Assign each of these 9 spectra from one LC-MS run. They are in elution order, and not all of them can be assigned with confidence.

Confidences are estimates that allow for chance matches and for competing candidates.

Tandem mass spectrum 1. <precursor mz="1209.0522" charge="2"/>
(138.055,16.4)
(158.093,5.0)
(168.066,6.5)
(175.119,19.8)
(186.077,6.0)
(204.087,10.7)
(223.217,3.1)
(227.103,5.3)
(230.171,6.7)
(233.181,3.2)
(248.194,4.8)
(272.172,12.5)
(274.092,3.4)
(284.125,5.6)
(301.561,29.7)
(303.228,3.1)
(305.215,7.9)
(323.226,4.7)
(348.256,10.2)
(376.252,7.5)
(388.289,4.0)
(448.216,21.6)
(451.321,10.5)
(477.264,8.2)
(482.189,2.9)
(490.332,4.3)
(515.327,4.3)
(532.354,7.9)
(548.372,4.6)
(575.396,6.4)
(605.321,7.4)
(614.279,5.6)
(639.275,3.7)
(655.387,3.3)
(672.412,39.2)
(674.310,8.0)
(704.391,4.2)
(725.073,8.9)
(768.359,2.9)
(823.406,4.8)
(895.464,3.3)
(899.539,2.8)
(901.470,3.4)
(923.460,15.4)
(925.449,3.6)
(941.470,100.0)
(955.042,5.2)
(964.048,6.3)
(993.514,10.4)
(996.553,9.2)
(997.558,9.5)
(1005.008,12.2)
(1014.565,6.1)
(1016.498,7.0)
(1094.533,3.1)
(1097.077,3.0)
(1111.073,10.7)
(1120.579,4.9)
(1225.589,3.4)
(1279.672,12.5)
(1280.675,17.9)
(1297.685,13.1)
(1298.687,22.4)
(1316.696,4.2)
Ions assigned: {"y1": 175.119, "y4": 448.216, "y6": 674.310, "y9": 941.470, "b1": 376.252, "b2": 532.354, "y1-17": 158.093, "y9-18": 923.460, "b2-17": 515.327, "b4-98": 672.412, "b8-98": 1094.533, "a1": 348.256, "a3": 575.396, "internal-PAD": 284.125, "tag ion": 305.215}
Top hit: (tmtpro)-ARAS(ph)PSAS(ph)PADPGLPEGSER picked at isotope +1 (confidence 0.65); alternatively (tmtpro)-ARAS(ph)PS(ph)ASPADPGLPEGSER picked at isotope +1 (confidence 0.15); alternatively (tmtpro)-ARASPS(ph)AS(ph)PADPGLPEGSER picked at isotope +1 (confidence 0.05)
Same sequence; the site is what is uncertain.

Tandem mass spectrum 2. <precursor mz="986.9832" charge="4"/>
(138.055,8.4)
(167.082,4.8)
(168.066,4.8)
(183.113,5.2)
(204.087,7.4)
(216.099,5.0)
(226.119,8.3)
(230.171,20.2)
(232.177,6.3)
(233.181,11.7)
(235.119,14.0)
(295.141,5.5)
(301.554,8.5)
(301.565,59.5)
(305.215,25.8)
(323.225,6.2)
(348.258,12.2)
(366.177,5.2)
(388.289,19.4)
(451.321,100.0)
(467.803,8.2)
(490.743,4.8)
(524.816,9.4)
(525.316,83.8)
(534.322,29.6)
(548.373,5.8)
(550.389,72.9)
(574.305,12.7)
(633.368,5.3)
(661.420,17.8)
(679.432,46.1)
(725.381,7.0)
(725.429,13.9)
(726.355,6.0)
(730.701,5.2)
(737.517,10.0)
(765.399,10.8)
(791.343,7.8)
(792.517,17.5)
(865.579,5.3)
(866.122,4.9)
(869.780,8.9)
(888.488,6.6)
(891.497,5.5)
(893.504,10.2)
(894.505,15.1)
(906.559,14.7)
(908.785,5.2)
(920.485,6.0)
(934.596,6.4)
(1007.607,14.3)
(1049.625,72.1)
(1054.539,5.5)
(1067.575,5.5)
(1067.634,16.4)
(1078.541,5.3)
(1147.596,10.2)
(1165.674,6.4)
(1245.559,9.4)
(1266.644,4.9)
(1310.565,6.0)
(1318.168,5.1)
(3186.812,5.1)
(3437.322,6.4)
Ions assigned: {"y1": 451.321, "y2": 550.389, "y3": 679.432, "y4": 792.517, "y5": 906.559, "y6": 1007.607, "y8": 1165.674, "y17^2": 1067.575, "b1": 737.517, "b2": 865.579, "b4": 1147.596, "b4^2": 574.305, "y3-18": 661.420, "b3-98": 934.596, "b3-98^2": 467.803, "b4-98": 1049.625, "b4-98^2": 525.316, "internal-QS": 216.099, "internal-PQ": 226.119, "internal-PH": 235.119, "tag ion": 305.215}
Top hit: (tmtpro)-K(tmtpro)QS(ph)DPHS(ph)M(ox)DRDGQTVSPQSATNLEVK(tmtpro) picked at isotope +1 (confidence 0.55); alternatively (tmtpro)-K(tmtpro)QS(ph)DPHSM(ox)DRDGQTVS(ph)PQSATNLEVK(tmtpro) picked at isotope +1 (confidence 0.25); alternatively (tmtpro)-K(tmtpro)QS(ph)DPHSM(ox)DRDGQT(ph)VSPQSATNLEVK(tmtpro) picked at isotope +1 (confidence 0.05)
Same sequence; the site is what is uncertain.

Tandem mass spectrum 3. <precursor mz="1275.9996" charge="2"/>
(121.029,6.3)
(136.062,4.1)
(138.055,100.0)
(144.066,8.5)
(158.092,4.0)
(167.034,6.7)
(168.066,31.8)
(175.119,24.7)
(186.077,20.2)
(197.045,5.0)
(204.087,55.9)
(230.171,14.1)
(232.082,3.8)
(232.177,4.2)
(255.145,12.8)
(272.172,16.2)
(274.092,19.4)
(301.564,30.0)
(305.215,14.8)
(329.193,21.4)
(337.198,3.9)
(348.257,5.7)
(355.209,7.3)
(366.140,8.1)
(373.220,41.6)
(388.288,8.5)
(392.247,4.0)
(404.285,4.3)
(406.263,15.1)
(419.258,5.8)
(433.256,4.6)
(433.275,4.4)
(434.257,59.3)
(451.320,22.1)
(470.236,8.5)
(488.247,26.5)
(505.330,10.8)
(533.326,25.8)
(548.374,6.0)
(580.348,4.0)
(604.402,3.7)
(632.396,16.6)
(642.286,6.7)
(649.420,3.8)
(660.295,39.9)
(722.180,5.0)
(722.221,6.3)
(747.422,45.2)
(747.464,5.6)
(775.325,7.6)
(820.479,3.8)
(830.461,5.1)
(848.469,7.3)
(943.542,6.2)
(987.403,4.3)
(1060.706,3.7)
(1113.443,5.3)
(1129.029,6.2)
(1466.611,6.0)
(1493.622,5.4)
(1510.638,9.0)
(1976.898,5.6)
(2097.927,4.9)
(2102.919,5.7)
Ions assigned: {"y1": 175.119, "y2": 272.172, "y3": 373.220, "y4": 488.247, "y6": 660.295, "y7": 775.325, "b1": 434.257, "b2": 533.326, "b3": 632.396, "b4": 747.422, "b5": 848.469, "b10": 1466.611, "y1-17": 158.092, "y2-17": 255.145, "y3-18": 355.209, "y4-18": 470.236, "y6-18": 642.286, "y9-98": 987.403, "b5-18": 830.461, "b6-18": 943.542, "a1": 406.263, "a2": 505.330, "a3": 604.402, "a5": 820.479, "tag ion": 305.215}
Top hit: (tmtpro)-EVVDTLS(ph)NGS(ph)ET(ph)DGDDTPR (confidence 0.85)
Modifications: a TMTpro tag on the N-terminus, phosphorylation on S7, phosphorylation on S10 and phosphorylation on T12
Elemental formula: C87[13C]7H155N24[15N]2O50P3
Calculated mass: 2549.9774 Da
Mass error: +2.8 ppm
Explained intensity: 47%
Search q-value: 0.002

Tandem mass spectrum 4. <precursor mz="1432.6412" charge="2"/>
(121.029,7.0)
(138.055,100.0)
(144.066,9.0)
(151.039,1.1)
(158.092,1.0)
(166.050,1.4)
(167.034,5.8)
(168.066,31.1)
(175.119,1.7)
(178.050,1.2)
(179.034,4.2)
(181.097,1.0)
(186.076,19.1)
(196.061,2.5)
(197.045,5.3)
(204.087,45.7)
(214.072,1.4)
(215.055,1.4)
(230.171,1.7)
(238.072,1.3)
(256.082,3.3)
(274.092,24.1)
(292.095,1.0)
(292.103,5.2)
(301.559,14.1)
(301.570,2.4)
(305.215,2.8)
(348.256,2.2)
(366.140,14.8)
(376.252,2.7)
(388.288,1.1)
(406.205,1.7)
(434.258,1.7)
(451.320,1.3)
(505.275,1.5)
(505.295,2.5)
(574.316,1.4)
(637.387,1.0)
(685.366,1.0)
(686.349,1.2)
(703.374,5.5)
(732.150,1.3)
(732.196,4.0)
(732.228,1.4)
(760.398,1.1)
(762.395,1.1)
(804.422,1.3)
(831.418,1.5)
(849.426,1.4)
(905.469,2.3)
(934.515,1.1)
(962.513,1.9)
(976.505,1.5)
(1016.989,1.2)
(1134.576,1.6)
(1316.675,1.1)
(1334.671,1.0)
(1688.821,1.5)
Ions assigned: {"y1": 175.119, "y4": 406.205, "y5": 505.275, "y7": 703.374, "y8": 804.422, "y9": 905.469, "y10": 976.505, "y12": 1134.576, "b1": 376.252, "b2": 505.295, "y1-17": 158.092, "y7-18": 685.366, "y7-17": 686.349, "y14-18": 1316.675, "b3-98": 574.316, "b5-98": 762.395, "b6-98": 849.426, "b7-98": 962.513, "a1": 348.256, "tag ion": 305.215}
Top hit: (tmtpro)-AES(ph)TSSISST(ph)N(deam)SLSAATTPTVGSSR (confidence 0.55); alternatively (tmtpro)-AES(ph)TSSISSTNS(ph)LSAATTPTVGSSR picked at isotope +1 (confidence 0.05); alternatively (tmtpro)-AES(ph)TSSISS(ph)TNSLSAATTPTVGSSR picked at isotope +1 (confidence 0.05); alternatively (tmtpro)-AES(ph)TSSIS(ph)STNSLSAATTPTVGSSR picked at isotope +1 (confidence 0.05)

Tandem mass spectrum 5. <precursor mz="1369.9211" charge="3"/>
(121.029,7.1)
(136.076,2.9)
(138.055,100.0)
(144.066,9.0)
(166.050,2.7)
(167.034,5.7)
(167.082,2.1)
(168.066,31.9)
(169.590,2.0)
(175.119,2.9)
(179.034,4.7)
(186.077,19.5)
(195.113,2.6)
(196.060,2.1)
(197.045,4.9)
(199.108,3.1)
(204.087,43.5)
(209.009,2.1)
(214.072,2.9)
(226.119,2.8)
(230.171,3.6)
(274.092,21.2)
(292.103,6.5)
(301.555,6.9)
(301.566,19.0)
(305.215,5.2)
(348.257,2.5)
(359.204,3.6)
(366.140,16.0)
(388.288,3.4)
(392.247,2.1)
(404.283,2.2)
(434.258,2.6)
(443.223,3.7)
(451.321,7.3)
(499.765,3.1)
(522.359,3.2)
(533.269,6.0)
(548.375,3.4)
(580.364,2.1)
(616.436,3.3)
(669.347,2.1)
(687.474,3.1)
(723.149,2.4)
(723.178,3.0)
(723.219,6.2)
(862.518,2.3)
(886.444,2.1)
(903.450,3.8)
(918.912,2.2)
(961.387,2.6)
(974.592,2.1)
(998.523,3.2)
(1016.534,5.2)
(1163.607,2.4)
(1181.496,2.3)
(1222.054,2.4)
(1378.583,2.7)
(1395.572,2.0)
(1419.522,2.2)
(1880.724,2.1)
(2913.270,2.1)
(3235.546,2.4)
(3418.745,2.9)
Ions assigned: none made
Top hit: unidentified

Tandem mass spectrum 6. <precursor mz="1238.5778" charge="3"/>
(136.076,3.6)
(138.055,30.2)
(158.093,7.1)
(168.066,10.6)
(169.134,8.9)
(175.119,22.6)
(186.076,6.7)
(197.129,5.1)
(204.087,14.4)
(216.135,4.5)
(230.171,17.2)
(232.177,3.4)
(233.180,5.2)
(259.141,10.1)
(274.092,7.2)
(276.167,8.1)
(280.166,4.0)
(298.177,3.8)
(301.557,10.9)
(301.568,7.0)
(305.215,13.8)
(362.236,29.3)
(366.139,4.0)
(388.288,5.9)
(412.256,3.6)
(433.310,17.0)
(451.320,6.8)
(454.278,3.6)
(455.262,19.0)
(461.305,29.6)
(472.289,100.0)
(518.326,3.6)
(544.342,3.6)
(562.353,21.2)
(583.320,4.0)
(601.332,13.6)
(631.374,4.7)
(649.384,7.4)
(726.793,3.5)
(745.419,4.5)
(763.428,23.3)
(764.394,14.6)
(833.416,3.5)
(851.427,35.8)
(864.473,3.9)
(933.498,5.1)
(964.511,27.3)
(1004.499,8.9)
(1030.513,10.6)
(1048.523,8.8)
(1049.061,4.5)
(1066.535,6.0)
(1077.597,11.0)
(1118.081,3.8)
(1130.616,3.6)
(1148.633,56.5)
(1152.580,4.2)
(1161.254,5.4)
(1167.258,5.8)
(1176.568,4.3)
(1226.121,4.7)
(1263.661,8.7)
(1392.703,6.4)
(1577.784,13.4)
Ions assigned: {"y1": 175.119, "y2": 276.167, "y4": 472.289, "y5": 601.332, "y6": 764.394, "y7": 851.427, "y8": 964.511, "y9": 1077.597, "y10": 1148.633, "y11": 1263.661, "y12": 1392.703, "y14": 1577.784, "y16^2": 1049.061, "b1": 362.236, "b2": 461.305, "b3": 562.353, "b4": 649.384, "b5": 763.428, "b6": 864.473, "b8": 1066.535, "y1-17": 158.093, "y2-17": 259.141, "y4-18": 454.278, "y4-17": 455.262, "y5-18": 583.320, "y7-18": 833.416, "y10-18": 1130.616, "b3-18": 544.342, "b4-18": 631.374, "b5-18": 745.419, "b7-18": 933.498, "b8-18": 1048.523, "a2": 433.310, "internal-PV-28": 169.134, "internal-PV": 197.129, "internal-PVT-18": 280.166, "internal-PVT": 298.177, "Y immonium": 136.076, "tag ion": 305.215}
Top hit: (tmtpro)-GVTSNTSDS(ph)ESS(ph)SK(tmtpro)GQEDAILSYEPVTR picked at isotope +1 (confidence 0.30); alternatively (tmtpro)-GVTSNTSDS(ph)ES(ph)SSK(tmtpro)GQEDAILSYEPVTR picked at isotope +1 (confidence 0.20); alternatively (tmtpro)-GVTSNTSDSES(ph)S(ph)SK(tmtpro)GQEDAILSYEPVTR picked at isotope +1 (confidence 0.20); alternatively (tmtpro)-GVTSNTS(ph)DSESS(ph)SK(tmtpro)GQEDAILSYEPVTR picked at isotope +1 (confidence 0.05)
Same sequence; the site is what is uncertain.

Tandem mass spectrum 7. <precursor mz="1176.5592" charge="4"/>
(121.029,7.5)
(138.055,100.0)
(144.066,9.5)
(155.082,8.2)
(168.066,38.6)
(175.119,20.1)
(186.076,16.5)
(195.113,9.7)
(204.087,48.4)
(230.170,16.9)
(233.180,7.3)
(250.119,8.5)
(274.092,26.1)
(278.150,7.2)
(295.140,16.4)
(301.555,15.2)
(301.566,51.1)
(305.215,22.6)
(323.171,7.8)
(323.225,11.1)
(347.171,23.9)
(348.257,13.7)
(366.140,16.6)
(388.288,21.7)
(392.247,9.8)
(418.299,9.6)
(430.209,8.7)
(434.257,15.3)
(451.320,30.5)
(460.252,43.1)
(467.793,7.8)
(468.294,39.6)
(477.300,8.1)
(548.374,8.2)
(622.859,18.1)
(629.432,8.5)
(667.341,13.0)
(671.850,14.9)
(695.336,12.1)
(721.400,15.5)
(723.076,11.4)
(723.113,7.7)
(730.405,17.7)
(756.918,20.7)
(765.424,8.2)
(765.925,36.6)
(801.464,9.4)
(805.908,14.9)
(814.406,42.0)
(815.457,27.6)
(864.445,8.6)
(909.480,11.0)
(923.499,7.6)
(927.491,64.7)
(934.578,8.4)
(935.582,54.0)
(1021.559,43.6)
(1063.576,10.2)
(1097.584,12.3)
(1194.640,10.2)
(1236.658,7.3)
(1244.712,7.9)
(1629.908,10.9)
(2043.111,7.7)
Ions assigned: {"y1": 175.119, "y4": 460.252, "y7": 814.406, "y8": 927.491, "y13^2": 923.499, "y15^2": 1021.559, "b1": 434.257, "b6^2": 671.850, "b10^2": 864.445, "y8-18": 909.480, "b3-98": 935.582, "b3-98^2": 468.294, "b6-98": 1244.712, "b6-98^2": 622.859, "b8-98^2": 730.405, "b9-98^2": 765.925, "b9-18^2": 805.908, "b10-98": 1629.908, "b10-98^2": 815.457, "internal-PVK(tmtpro)": 629.432, "tag ion": 305.215}
Top hit: (tmtpro)-EK(tmtpro)S(ph)PPDQSAVPNT(ph)PPS(ph)T(ph)PVK(tmtpro)LEEDLPQEPTSR (confidence 0.90)
Modifications: a TMTpro tag on the N-terminus, a TMTpro tag on K2, phosphorylation on S3, phosphorylation on T13, phosphorylation on S16, phosphorylation on T17 and a TMTpro tag on K20
Elemental formula: C173[13C]21H319N43[15N]6O76P4
Calculated mass: 4702.2080 Da
Mass error: -0.1 ppm
Explained intensity: 42%
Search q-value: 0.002

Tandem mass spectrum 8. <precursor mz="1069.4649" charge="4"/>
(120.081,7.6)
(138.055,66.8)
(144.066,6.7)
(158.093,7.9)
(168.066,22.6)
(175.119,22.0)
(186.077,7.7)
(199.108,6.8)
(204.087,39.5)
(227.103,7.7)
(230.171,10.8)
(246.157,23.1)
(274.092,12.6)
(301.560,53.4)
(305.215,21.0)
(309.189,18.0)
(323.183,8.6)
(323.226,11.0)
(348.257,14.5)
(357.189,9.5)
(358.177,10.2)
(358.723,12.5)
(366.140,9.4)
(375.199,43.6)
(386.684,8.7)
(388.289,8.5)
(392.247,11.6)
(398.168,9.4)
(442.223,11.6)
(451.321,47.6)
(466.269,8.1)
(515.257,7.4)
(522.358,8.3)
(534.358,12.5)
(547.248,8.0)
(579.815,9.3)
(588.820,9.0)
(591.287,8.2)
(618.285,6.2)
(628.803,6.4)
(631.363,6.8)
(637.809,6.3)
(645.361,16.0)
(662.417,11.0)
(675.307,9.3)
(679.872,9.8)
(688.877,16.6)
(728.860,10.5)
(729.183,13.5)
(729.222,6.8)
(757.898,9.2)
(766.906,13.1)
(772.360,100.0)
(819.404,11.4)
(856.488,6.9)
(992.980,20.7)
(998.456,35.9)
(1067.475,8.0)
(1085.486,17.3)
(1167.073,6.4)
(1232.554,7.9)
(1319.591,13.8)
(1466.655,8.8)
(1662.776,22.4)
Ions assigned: {"y1": 175.119, "y2": 246.157, "y3": 375.199, "y5": 547.248, "y6": 618.285, "y7": 675.307, "y8": 772.360, "y8^2": 386.684, "y10": 998.456, "y11": 1085.486, "y12": 1232.554, "y13": 1319.591, "y14": 1466.655, "y16": 1662.776, "b1": 392.247, "b3^2": 358.177, "b7^2": 515.257, "b10^2": 637.809, "y1-17": 158.093, "y3-18": 357.189, "y11-18": 1067.475, "y19-98^2": 992.980, "b3-98^2": 309.189, "b4-98^2": 358.723, "b5-18^2": 442.223, "b7-98^2": 466.269, "b10-98^2": 588.820, "b10-18^2": 628.803, "b11-98^2": 645.361, "b12-98^2": 728.860, "internal-PE-28": 199.108, "internal-PE": 227.103, "internal-PGAGD": 398.168, "F immonium": 120.081, "tag ion": 305.215}
Top hit: (tmtpro)-SRS(ph)VSGASTGLS(ph)SSPLSS(ph)PRS(ph)PVFSFSPEPGAGDEAR (confidence 0.45); alternatively (tmtpro)-SRS(ph)VSGASTGLSS(ph)SPLSS(ph)PRS(ph)PVFSFSPEPGAGDEAR (confidence 0.35); alternatively (tmtpro)-SRS(ph)VSGASTGLS(ph)S(ph)SPLSSPRS(ph)PVFSFSPEPGAGDEAR (confidence 0.05)
Same sequence; the site is what is uncertain.

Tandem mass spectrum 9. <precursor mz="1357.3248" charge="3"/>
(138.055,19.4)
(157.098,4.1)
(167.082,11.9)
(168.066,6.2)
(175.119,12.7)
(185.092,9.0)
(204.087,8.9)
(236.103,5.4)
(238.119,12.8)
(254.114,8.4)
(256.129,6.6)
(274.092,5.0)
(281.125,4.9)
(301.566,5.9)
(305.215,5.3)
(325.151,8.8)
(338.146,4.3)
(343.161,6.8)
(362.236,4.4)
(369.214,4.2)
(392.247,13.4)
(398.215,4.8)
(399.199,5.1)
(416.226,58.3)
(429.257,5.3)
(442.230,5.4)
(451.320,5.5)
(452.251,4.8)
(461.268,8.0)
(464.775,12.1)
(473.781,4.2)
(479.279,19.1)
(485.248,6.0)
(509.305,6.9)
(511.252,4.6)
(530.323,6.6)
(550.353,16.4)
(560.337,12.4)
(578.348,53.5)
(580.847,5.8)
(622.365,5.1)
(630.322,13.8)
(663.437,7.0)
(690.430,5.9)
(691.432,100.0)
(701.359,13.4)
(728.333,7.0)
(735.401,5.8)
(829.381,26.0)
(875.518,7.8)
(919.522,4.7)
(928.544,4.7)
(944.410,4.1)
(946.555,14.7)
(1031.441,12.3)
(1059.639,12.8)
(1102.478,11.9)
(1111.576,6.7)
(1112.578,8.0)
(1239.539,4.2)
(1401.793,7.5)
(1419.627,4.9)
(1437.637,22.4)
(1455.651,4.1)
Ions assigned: {"y1": 175.119, "y4": 416.226, "b1": 392.247, "b2": 479.279, "b3": 578.348, "b4": 691.432, "b6": 875.518, "b7": 946.555, "b8": 1059.639, "y4-18": 398.215, "y4-17": 399.199, "y5-98": 485.248, "y8-98": 728.333, "y9-98": 829.381, "y10-98": 944.410, "y11-98": 1031.441, "y12-98": 1102.478, "y13-98": 1239.539, "y15-98": 1437.637, "b2-18": 461.268, "b3-18": 560.337, "b7-18": 928.544, "b12-18": 1401.793, "a3": 550.353, "a4": 663.437, "internal-PS-28": 157.098, "internal-PS-18": 167.082, "internal-PS": 185.092, "internal-PSA-18": 238.119, "internal-PSA": 256.129, "internal-SAPS": 343.161, "internal-LPSA": 369.214, "internal-PSSAV": 442.230, "tag ion": 305.215}
Top hit: (tmtpro)-SSVLPSALTTSAPSSAVSVVSSVDPTHASDTGGES(ph)PGSR picked at isotope +1 (confidence 0.90)
Modifications: a TMTpro tag on the N-terminus and phosphorylation on S35
Elemental formula: C160[13C]7H276N45[15N]2O68P
Calculated mass: 4067.9497 Da
Explained intensity: 71%

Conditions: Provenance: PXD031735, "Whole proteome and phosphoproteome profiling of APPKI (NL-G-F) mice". Species sampled: Mus musculus. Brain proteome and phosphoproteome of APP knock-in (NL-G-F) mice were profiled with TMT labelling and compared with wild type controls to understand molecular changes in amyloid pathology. The sample: material: brain. Protease for the digest: trypsin. Instrument = Q Exactive HF; fragmentation = HCD.